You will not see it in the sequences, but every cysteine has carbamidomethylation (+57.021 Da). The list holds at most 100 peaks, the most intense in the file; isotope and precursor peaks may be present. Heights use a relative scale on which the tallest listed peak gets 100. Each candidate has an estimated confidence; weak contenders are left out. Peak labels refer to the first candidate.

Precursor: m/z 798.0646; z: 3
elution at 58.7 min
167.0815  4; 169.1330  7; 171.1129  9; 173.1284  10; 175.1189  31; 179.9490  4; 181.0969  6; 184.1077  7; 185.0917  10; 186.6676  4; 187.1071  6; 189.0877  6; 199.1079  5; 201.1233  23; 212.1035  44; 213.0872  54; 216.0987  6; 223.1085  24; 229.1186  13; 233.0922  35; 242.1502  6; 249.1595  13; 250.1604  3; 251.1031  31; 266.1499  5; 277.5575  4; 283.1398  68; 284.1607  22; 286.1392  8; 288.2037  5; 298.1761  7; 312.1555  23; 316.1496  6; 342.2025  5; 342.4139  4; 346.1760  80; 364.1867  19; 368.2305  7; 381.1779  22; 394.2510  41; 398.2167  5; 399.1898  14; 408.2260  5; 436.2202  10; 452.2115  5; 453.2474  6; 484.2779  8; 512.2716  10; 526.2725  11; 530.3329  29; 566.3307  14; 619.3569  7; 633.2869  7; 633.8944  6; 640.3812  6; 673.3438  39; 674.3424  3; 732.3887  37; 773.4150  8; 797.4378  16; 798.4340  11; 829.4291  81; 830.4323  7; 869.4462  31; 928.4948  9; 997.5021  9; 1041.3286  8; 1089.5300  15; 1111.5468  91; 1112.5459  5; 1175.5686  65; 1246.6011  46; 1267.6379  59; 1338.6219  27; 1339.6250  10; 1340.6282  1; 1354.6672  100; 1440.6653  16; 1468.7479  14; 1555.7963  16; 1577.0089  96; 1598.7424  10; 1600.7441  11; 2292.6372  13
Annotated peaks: 1354.6672: y12; 1111.5468: y9; 346.1760: b3-H2O; 1267.6379: y11; 732.3887: y6; 233.0922: b2-H2O; 175.1189: y1; 251.1031: b2; 869.4462: y7; 530.3329: y4; 223.1085: a2; 312.1555: int(PDV); 364.1867: b3; 399.1898: int(PDVS); 512.2716: int(PDVSL); 997.5021: y8; 1112.5459: y9 isotope; 288.2037: y2
Possible identities:
1) YSLYPDVSLSGVNQHSDEILR (0.99)
Modifications: none
Formula: C105H162N28O36
Explained intensity: 38%
Bonds covered: 11 of 20
Protein: Putative carboxypeptidase regulatory region-containing (A0A3Q0KNW9)
Species: Schistosoma mansoni
Observed mass: 2391.172 Da
Order not fixed by the main ion series: Y1-S2, Y4-L9, G11-V12, S16-D17, E18-I19

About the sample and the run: Sample from Schistosoma mansoni. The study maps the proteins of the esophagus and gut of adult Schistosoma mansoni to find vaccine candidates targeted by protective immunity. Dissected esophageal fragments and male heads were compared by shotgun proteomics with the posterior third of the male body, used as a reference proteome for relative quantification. The sample was digested using trypsin.